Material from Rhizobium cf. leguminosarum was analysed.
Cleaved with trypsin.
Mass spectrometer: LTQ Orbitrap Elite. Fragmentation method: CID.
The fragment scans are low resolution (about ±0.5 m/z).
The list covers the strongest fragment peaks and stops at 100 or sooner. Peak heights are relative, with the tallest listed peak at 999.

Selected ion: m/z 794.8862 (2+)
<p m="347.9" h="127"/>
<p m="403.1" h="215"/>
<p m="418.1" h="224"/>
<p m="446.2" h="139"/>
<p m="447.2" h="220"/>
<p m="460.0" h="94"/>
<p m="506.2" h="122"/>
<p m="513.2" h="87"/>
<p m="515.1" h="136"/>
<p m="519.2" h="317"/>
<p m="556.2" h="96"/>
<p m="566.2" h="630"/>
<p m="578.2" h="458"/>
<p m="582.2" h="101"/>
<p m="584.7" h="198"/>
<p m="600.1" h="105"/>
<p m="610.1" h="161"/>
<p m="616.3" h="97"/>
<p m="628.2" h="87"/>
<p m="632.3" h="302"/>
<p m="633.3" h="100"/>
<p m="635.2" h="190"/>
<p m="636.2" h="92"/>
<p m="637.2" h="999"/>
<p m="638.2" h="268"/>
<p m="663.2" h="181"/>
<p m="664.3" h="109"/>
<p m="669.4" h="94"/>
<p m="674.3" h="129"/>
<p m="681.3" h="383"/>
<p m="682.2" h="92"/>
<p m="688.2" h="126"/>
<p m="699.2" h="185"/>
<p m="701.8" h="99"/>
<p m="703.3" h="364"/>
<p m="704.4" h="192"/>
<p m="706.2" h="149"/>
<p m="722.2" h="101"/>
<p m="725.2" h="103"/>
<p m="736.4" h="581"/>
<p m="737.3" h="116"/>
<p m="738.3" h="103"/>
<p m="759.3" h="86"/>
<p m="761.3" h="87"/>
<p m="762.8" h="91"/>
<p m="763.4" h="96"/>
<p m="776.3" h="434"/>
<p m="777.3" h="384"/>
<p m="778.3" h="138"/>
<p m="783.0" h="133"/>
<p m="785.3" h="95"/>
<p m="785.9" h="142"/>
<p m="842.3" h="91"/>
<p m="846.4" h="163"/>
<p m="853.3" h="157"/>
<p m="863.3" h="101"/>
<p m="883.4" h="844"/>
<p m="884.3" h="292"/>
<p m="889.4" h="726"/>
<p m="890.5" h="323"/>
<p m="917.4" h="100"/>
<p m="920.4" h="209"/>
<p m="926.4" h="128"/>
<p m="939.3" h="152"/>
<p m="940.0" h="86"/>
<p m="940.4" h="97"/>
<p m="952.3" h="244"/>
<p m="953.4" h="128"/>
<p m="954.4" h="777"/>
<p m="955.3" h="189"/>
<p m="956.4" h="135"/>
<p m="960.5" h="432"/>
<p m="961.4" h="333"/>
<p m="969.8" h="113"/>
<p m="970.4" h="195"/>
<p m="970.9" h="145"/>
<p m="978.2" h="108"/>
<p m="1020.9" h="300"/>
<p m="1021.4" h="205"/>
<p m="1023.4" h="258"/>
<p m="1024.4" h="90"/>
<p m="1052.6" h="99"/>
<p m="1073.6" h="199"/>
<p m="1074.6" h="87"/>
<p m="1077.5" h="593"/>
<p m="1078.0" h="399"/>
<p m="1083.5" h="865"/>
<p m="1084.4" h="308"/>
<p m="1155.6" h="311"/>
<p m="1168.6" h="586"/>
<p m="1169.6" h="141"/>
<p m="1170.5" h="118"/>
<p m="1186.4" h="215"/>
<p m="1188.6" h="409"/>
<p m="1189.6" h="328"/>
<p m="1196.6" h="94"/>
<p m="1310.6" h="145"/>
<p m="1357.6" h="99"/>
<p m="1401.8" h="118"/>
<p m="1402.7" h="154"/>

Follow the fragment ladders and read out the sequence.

The neutral mass of the precursor (m/z 794.8862, 2+) is 1587.758 Da.

y series from the C-terminal end, starting value H2O + H+ (19.018):
y? 403.1: +384.1 = unidentified residues
y? 566.2: +163.1 = Y
y? 637.2: +71.0 = A
y? 736.4: +99.2 = V
y? 883.4: +147.0 = F
y? 954.4: +71.0 = A
y? 1083.5: +129.1 = E
y? 1196.6: +113.1 = L/I
y? 1310.6: +114.0 = a gap consistent with N, or G + G
Step from the final y ion to the whole peptide (MH+): 278.2 = a gap, perhaps D + Y, or F + M, or M + M(+15.99)

The b series is read from the N-terminus and starts from a proton (1.007):
b? 506.2: +505.2 = unidentified residues
b? 635.2: +129.0 = E
b? 706.2: +71.0 = A
b? 853.3: +147.1 = F
b? 952.3: +99.0 = V
b? 1023.4: +71.1 = A
b? 1186.4: +163.0 = Y
Delta mass, final b ion to full peptide (MH+ minus water): 384.4 = unidentified residues

These singly charged ions give only part of the sequence: [gap 278.2][gap 114.0]LEAFVAY[gap 384.1]. I and L are not distinguished.

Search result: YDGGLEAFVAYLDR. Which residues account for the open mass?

YD weighs 278.090, for the gap of 278.2.
GG weighs 114.043, for the gap of 114.0.
LDR weighs 384.212, for the gap of 384.1.
The peptide's calculated mass is 1587.757 Da.

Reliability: very strong, 99%
Marked peaks: 637.2 = y5, 1083.5 = y9, 883.4 = y7, 954.4 = y8, 566.2 = y4, 736.4 = y6, 1084.4 = y9+i, 884.3 = y7+i, 638.2 = y5+i, 1023.4 = b10, 952.3 = b9, 403.1 = y3, 1186.4 = b11, 635.2 = b6, 955.3 = y8+i, 853.3 = b8, 706.2 = b7, 1310.6 = y12, 785.9 = precursor-H2O²⁺, 953.4 = b9+i, 688.2 = b7-H2O, 506.2 = b5, 737.3 = y6+i, 1196.6 = y10, 636.2 = b6+i, 1024.4 = b10+i